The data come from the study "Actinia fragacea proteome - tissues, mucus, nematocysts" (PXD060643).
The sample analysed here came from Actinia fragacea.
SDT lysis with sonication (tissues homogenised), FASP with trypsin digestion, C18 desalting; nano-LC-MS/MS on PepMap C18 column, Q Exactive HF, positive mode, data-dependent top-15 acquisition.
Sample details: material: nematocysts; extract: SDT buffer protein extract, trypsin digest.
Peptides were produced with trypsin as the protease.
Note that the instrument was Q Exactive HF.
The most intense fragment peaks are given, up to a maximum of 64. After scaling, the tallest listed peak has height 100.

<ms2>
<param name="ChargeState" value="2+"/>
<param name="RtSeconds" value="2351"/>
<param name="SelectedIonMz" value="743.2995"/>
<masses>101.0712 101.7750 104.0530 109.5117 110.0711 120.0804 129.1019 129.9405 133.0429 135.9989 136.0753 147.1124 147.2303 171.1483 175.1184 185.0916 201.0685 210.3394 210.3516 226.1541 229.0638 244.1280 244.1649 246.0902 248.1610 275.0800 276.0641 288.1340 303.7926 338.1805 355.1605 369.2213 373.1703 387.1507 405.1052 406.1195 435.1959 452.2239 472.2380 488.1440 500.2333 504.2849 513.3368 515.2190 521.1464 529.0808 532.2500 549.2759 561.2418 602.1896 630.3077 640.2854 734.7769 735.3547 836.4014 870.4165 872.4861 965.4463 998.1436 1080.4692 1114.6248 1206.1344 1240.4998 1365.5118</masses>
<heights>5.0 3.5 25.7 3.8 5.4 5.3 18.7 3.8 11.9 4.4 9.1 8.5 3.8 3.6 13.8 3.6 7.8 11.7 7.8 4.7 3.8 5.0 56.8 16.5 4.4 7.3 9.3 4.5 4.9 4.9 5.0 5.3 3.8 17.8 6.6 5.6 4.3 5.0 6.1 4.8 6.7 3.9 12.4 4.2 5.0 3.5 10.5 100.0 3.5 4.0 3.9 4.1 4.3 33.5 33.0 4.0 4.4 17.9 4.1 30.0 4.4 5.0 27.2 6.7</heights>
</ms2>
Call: MNC(+57.02)DETWPNYR
Confidence in the match: 0.99
Chemical formula: C62H88N18O21S2; Calculated mass: 1484.5813 Da; Matched intensity: 58%; Order not shown by the fragments: M1-N2
Peak assignments: 104.0530 -> immonium M; 133.0429 -> immonium C(cam); 136.0753 -> immonium Y; 175.1184 -> y1; 229.0638 -> b2-17; 246.0902 -> b2; 275.0800 -> NC(+57.02) internal; 276.0641 -> C(+57.02)D internal; 288.1340 -> TW internal; 338.1805 -> y2; 405.1052 -> C(+57.02)DE internal; 406.1195 -> b3; 435.1959 -> y3-17; 452.2239 -> y3; 521.1464 -> b4; 532.2500 -> y4-17; 549.2759 -> y4; 561.2418 -> WPNY internal; 734.7769 -> prec-17^2+; 735.3547 -> y5; 836.4014 -> y6; 965.4463 -> y7; 1080.4692 -> y8; 1240.4998 -> y9